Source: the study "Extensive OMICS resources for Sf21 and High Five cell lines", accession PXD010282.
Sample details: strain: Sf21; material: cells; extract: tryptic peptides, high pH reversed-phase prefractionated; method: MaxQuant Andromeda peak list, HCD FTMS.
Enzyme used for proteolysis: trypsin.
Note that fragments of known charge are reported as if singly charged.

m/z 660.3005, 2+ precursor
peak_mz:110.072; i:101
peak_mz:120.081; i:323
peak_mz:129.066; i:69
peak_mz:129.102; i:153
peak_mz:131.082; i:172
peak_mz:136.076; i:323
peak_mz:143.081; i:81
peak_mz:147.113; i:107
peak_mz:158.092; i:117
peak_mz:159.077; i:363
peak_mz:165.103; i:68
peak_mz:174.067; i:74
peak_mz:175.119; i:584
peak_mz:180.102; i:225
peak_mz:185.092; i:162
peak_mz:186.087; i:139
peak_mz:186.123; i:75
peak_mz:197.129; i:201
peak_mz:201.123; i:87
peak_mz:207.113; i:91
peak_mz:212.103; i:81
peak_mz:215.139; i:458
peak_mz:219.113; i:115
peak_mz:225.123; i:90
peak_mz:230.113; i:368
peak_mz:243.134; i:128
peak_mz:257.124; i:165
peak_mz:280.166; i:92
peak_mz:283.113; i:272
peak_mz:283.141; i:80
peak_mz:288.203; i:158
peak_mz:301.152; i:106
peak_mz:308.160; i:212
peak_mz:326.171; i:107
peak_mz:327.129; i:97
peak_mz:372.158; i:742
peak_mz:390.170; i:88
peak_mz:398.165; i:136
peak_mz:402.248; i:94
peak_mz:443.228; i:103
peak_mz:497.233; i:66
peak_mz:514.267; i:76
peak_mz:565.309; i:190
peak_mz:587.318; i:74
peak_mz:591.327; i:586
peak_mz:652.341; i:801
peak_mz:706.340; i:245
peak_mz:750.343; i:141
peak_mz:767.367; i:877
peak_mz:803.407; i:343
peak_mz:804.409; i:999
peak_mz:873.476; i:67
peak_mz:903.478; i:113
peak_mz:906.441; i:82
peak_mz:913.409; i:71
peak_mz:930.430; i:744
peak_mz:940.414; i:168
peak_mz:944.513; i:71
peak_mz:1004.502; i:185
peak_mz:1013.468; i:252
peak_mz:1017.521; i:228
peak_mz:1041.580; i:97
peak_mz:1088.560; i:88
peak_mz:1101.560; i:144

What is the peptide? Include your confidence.
ELM(ox)YN(deam)SYNLR (very strong)

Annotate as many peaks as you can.
Imm-Y 136.076; y1-NH3 158.092; y1 175.119; a2 215.139; b2-H2O 225.123; b2 243.134; y2 288.203; b3-CH4SO 326.171; b3-H2O 372.158; b3 390.170; y3 402.248; y4 565.309; y5 652.341; y6-NH3 750.343; y6 767.367; y7-NH3 913.409; y7 930.430; y8-CH4SO 1013.468

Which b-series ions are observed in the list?
b2 and b3.

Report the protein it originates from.
Cyclic GMP-AMP synthase-like receptor (LOC118261916, A0A9R0CTS3, Spodoptera frugiperda), residues 374 to 383 (other genes whose proteins hold it: 1).

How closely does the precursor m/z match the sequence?
That is an error of +0.1 ppm, since the calculated m/z is 660.3005.